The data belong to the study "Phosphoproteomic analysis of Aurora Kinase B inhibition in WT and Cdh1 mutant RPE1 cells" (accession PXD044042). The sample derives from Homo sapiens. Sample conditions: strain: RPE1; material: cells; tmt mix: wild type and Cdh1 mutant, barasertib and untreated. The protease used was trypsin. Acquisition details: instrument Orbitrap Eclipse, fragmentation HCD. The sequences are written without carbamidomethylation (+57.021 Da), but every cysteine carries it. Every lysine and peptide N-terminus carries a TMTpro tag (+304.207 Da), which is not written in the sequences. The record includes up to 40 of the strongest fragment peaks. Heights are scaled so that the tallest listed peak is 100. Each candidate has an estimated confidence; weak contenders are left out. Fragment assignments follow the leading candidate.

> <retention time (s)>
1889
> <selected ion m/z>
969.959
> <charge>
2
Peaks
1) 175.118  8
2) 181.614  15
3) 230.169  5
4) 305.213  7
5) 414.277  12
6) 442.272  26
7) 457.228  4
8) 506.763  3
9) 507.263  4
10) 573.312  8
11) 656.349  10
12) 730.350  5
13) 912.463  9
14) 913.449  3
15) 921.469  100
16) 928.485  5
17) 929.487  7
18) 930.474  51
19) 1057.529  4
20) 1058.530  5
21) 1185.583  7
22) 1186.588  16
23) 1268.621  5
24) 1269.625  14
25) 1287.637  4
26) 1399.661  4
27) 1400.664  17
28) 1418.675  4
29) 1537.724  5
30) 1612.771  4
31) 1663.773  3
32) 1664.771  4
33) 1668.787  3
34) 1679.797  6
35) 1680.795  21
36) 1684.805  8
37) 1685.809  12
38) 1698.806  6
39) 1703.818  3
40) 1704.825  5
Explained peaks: 175.118 y1+, 305.213 whole tag, 414.277 a1+, 442.272 b1+, 506.763 b6-H3PO4++, 507.263 b6-H3PO4++ M+1, 573.312 b2+, 656.349 b3-H3PO4+, 730.350 y5+, 913.449 b5-H3PO4+, 928.485 y7+, 1057.529 y8+, 1058.530 y8+ M+1, 1185.583 y9+, 1268.621 y10-H3PO4+, 1399.661 y11-H3PO4+
Peptide matches:
* HMT[+79.9663]QEVVTQYYR (high)
Mods: phosphorylation on T3
Formula: C76[13C]7H129N20[15N]2O27PS
Matched intensity: 26%
Bonds covered: 7 of 11
From protein: Serine/threonine-protein kinase NLK (NLK, Q9UBE8)
Residues: 296-307
Protein's organism: Homo sapiens